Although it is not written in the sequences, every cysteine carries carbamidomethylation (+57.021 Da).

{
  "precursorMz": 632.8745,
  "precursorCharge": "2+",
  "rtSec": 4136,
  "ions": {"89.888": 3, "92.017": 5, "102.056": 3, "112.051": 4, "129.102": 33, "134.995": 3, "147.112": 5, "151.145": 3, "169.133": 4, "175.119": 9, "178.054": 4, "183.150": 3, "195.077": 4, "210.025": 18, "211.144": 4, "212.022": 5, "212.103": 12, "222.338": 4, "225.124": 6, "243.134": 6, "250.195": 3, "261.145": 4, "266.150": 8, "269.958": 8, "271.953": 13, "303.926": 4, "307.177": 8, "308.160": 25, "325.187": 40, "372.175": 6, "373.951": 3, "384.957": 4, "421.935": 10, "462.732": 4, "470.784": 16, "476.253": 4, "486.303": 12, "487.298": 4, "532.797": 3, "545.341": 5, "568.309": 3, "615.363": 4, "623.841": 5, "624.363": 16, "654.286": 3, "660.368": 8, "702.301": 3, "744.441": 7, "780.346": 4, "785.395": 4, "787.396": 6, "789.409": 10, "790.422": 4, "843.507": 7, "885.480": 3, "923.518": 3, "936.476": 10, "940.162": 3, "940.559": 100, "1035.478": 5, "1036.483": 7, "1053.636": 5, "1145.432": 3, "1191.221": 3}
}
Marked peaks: immonium E 102.056, y1 175.119, internal PI-CO 183.150, b2-NH3 195.077, internal PI 211.144, b2 212.103, b3-H2O 307.177, b3-NH3 308.160, b3 325.187, y8²⁺ 470.784, y4 487.298, p-NH3²⁺ 624.363, y6 744.441, y7 843.507, y8 940.559, y9 1053.636
Top hit: NPIPVKEAIQR
Confidence: high
Molecular formula: C56H97N17O16 | Explained intensity: 48% | Backbone bonds with an ion: 6 of 10 | Source protein: Molybdopterin molybdenumtransferase (moeA, P65407) | Neutral mass: 1263.734 Da | Residues whose order the peaks leave open: N1-P2, K6-E7, A8-Q10

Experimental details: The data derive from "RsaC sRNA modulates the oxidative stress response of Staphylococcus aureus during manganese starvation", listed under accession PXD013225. The sample analysed here came from Staphylococcus aureus. Sample conditions: material: cytoplasmic proteins; method: label-free nanoLC-MS/MS. Proteolysis: trypsin.